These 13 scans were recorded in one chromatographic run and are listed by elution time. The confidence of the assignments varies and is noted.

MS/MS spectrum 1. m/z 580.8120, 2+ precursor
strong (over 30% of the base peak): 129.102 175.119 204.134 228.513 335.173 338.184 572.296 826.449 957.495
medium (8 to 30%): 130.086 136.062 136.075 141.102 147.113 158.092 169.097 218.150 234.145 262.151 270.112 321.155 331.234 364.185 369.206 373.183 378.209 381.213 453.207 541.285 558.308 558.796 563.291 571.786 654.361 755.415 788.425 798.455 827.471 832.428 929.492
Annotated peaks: y1+ +K = 147.113, y2+ +M[Carbamidomethyl] = 335.173, b4+ = 541.285, b5+ +L = 654.361, b6+ +T = 755.415, b6++ = 378.209, b7+ +A = 826.449, y1-H2O+ = 129.102, y1-NH3+ = 130.086, b6-H2O++ = 369.206, a7+ = 798.455, prec-NH3++ = 572.296
Best candidate: RQQQLTAM[Carbamidomethyl]K [0.70]; alternatively something unlisted [0.30]

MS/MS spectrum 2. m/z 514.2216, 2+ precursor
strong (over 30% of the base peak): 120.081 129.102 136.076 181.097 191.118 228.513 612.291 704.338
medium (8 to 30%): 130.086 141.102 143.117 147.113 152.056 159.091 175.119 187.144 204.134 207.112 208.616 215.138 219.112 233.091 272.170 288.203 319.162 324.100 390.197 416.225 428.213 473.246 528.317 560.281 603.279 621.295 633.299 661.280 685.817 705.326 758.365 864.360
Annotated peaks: y1+ +K = 147.113, y2+ +D[Carbamidomethyl] = 319.162, y3+ +A = 390.197, y5+ +GW = 633.299, y6+ +A = 704.338, y7+ +C[Carbamidomethyl] = 864.360, b2+ +YC[Carbamidomethyl] = 324.100, y1-H2O+ = 129.102, y1-NH3+ = 130.086, immonium Y = 136.076, immonium W = 159.091
Best candidate: YC[Carbamidomethyl]AGWAD[Carbamidomethyl]K [0.75]; alternatively something unlisted [0.25]

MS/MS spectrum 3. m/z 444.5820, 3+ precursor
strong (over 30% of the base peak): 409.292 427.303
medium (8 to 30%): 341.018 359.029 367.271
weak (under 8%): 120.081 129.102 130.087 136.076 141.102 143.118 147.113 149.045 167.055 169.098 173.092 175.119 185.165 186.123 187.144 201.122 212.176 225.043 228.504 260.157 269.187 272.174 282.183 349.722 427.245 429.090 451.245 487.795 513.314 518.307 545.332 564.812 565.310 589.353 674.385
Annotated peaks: y1+ +R = 175.119, y4+ +PIQ = 513.314, y5++ +K[Carbamidomethyl] = 349.722, y7++ +YL = 487.795, immonium Y = 136.076
Best candidate: EDLYLK[Carbamidomethyl]PIQR [0.40]; alternatively something unlisted [0.60]

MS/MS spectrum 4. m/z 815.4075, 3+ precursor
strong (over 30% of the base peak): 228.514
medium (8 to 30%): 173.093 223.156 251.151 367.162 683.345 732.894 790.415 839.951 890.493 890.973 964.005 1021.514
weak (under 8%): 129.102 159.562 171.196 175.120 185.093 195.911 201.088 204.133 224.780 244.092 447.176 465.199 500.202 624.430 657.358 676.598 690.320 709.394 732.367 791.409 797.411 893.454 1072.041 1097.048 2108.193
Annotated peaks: y6+ = 683.345, y13++ = 732.894, y14++ +D = 790.415, y15++ +V = 839.951, y17++ +FT = 964.005, y18++ +D = 1021.514, y19++ +T = 1072.041, b2+ +EA = 201.088, y1-H2O+ = 129.102, y8-NH3+ = 893.454, b5-H2O+ = 500.202, a2+ = 173.093, int(TTDF) = 465.199
Best candidate: EATTDFTVDSRPLTQVGGDH[Carbamidomethyl]IK [0.20]; alternatively EATTDFTVDSRPLTQVGGD[Carbamidomethyl]HIK [0.10]; alternatively EATTDFTVDSRPLTQVGGDHIK[Carbamidomethyl] [0.05]; alternatively something unlisted [0.65]
The fragments leave the site open.

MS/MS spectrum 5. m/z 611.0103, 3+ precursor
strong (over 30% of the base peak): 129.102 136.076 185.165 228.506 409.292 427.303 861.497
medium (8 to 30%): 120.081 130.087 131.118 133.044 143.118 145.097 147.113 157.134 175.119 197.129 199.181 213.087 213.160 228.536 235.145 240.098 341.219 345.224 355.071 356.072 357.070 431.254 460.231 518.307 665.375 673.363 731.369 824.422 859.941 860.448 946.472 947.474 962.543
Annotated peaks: y1+ +R = 175.119, y4+ +SK[Carbamidomethyl]A = 518.307, y5+ +F = 665.375, y7+ +PV = 861.497, y7++ = 431.254, y8+ +T = 962.543, b2+ +VL = 213.160, a2+ = 185.165, immonium F = 120.081
Best candidate: VLEQLTGQTPVFSK[Carbamidomethyl]AR [0.40]; alternatively something unlisted [0.60]

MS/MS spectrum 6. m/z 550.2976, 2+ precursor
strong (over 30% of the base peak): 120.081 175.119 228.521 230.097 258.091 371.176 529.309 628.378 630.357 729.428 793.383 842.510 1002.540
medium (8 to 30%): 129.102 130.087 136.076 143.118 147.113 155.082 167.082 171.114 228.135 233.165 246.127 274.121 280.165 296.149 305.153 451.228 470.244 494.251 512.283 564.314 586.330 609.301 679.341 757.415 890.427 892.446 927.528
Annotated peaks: y1+ +R = 175.119, y5+ = 529.309, y6+ +T = 630.357, y7+ +V = 729.428, y8+ +L = 842.510, y9+ +C[Carbamidomethyl] = 1002.540, b2+ +PC[Carbamidomethyl] = 258.091, b3+ +L = 371.176, b4+ +V = 470.244, y5-NH3+ = 512.283, a2+ = 230.097, int(C[Carbamidomethyl]L-CO) = 246.127, int(C[Carbamidomethyl]L) = 274.121
Best candidate: PC[Carbamidomethyl]LVTPVTGR [0.99]
Modified residues: carbamidomethylation on C2; Elemental formula: C47H82N14O14S; Bonds covered: 6 of 9

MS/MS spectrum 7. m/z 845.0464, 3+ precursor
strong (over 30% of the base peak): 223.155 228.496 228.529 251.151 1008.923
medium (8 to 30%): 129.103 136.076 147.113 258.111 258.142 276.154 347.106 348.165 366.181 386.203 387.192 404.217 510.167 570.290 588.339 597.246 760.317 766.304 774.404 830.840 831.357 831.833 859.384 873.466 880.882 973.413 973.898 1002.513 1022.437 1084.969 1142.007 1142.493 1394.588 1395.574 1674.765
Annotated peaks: y1+ +K = 147.113, y2+ +E = 276.154, y3+ +Q = 404.217, y5+ +AI = 588.339, y7+ +GE = 774.404, y8+ +V = 873.466, y9+ +E = 1002.513, y10++ +H = 570.290, y14+ = 1674.765, y19++ = 1142.007, b2+ +HI = 251.151, b3+ +D = 366.181, b5+ +C[Carbamidomethyl]A = 597.246, b6+ +Y = 760.317, b7+ +V = 859.384, b8+ +Y = 1022.437, b11+ +QN[Deamidated]E = 1394.588, b12++ +H = 766.304, b13++ +E = 830.840, b16++ +VGE = 973.413, b17++ +A = 1008.923, y1-H2O+ = 129.103, y2-H2O+ = 258.142, y3-H2O+ = 386.203, y3-NH3+ = 387.192, b3-H2O+ = 348.165, a2+ = 223.155, int(QE) = 258.111, int(DC[Carbamidomethyl]A) = 347.106, int(DC[Carbamidomethyl]AY) = 510.167, immonium Y = 136.076
Best candidate: HIDC[Carbamidomethyl]AYVYQN[Deamidated]EHEVGEAIQEK [0.70]; alternatively HIDC[Carbamidomethyl]AYVYQ[Deamidated]NEHEVGEAIQEK [0.30]
The fragments leave the site open.

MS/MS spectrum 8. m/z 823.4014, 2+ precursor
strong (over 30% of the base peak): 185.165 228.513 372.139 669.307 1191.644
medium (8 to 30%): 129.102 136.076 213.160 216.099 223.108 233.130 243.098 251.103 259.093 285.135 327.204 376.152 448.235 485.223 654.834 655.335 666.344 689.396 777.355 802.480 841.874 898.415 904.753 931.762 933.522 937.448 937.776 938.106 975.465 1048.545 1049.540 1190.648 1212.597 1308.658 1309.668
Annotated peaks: y5+ = 689.396, y6+ +L = 802.480, y7+ +M = 933.522, y8+ +D = 1048.545, y10+ +PY = 1308.658, y10++ = 654.834, b2+ +SY = 251.103, y1-H2O+ = 129.102, a2+ = 223.108, immonium Y = 136.076, y10++ iso1 = 655.335, y8+ iso1 = 1049.540, y10+ iso1 = 1309.668
Best candidate: SYSPYDMLE[Carbamidomethyl]SIRK [0.70]; alternatively something unlisted [0.30]

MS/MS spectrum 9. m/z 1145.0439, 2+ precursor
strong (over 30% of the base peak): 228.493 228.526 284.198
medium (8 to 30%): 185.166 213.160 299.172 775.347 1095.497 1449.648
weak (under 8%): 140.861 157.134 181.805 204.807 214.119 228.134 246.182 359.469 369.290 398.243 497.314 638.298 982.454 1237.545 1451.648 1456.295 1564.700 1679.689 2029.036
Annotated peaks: y2+ +VK = 246.182, y9+ = 1095.497, y13+ = 1449.648, y15+ +DD = 1679.689, b2+ +VI = 213.160, b3+ +A = 284.198, a2+ = 185.166, int(AIN) = 299.172, int(AINV) = 398.243
Best candidate: VIAINVDDPDAANYN[Deamidated]DINDVK [0.30]; alternatively VIAINVDDPDAAN[Deamidated]YNDINDVK [0.30]; alternatively VIAINVDDPDAANYNDIN[Deamidated]DVK [0.25]; alternatively something unlisted [0.15]
The fragments leave the site open.

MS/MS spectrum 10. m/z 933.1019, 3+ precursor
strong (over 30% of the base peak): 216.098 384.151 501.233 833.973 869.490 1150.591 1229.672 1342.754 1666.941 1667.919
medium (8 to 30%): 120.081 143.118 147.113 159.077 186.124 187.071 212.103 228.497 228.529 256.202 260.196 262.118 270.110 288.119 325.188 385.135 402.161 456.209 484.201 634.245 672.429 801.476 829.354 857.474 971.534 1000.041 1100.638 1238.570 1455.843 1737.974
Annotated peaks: y1+ +K = 147.113, y11+ = 1238.570, b7+ = 829.354, a1+ = 143.118, a2+ = 256.202, immonium F = 120.081
Best candidate: [Carbamidomethyl]-LLEDGEDFNLGDALDSSNSMQTIQK [0.15]; alternatively LLEDGED[Carbamidomethyl]FNLGDALDSSNSMQTIQK [0.05]; alternatively LLED[Carbamidomethyl]GEDFNLGDALDSSNSMQTIQK [0.05]; alternatively LLE[Carbamidomethyl]DGEDFNLGDALDSSNSMQTIQK [0.05]; alternatively something unlisted [0.70]
The fragments leave the site open.

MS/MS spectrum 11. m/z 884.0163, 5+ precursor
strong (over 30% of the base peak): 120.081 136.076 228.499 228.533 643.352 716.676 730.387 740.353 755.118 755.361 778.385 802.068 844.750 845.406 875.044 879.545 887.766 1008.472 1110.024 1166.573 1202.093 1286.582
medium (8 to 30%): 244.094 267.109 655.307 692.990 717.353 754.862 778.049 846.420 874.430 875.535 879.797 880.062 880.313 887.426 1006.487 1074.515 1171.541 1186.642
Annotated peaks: y6+ = 643.352, y7+ +S = 730.387, y8+ +D = 845.406, y9+ +Y = 1008.472, y10+ +Y = 1171.541, y11+ +D = 1286.582, b2+ +HE = 267.109, b17+++ = 655.307, b18+++ +I = 692.990, b19++ +A = 1074.515, b19+++ = 716.676, b20++ +A = 1110.024, b20+++ = 740.353, b21++ +I = 1166.573, b21+++ = 778.049, b22++ +A = 1202.093, b24+++ +QE = 887.426, b27+++ +LN[Deamidated]E = 1006.487, int(QD) = 244.094, immonium F = 120.081, immonium Y = 136.076, b21+++ iso1 = 778.385
Best candidate: HEAFESDLAAHQDRVEQIAAIAQELN[Deamidated]ELDYYDSPSVNAR [0.45]; alternatively HEAFESDLAAHQDRVEQIAAIAQELNELDYYDSPSVNAR with an M+1 precursor [0.25]; alternatively HEAFESDLAAHQDRVEQIAAIAQ[Deamidated]ELNELDYYDSPSVNAR [0.15]

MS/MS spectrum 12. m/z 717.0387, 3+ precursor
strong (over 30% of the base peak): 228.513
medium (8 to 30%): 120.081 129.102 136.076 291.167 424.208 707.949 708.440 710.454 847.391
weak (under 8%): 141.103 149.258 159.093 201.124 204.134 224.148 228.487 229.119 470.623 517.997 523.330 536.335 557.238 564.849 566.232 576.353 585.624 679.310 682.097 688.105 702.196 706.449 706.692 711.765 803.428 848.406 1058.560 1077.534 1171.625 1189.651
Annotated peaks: -
Best candidate: no reliable match

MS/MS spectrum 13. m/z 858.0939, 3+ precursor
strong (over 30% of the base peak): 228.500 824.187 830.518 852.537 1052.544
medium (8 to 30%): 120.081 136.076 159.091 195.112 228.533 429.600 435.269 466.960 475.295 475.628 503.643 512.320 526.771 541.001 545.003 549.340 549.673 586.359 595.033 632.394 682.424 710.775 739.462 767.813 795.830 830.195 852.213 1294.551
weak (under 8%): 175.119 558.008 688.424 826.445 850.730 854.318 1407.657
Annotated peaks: y1+ +R = 175.119, y3+ +FI = 435.269, y6+ +YLN[Deamidated] = 826.445, y8+ +PE = 1052.544, y8++ = 526.771, b10+ = 1294.551, b11+ +L = 1407.657, b2-NH3++ = 120.081, immonium Y = 136.076
Best candidate: RVFIMDNC[Carbamidomethyl]EELIPEYLN[Deamidated]FIR [0.80]; alternatively something unlisted [0.20]

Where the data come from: The biological source of the sample is Homo sapiens. The study asks which proteome changes make Peroxiredoxin 6 (PRDX6) knockdown A549 lung cancer cells more sensitive to ionizing-radiation-induced cell death. Cells were given PRDX6 knockdown, 4 Gy ionizing radiation, or both, and profiled by global proteomics. The sample: strain: A549; material: cells. The protease here was trypsin. Measured on Orbitrap Exploris 480 (HCD).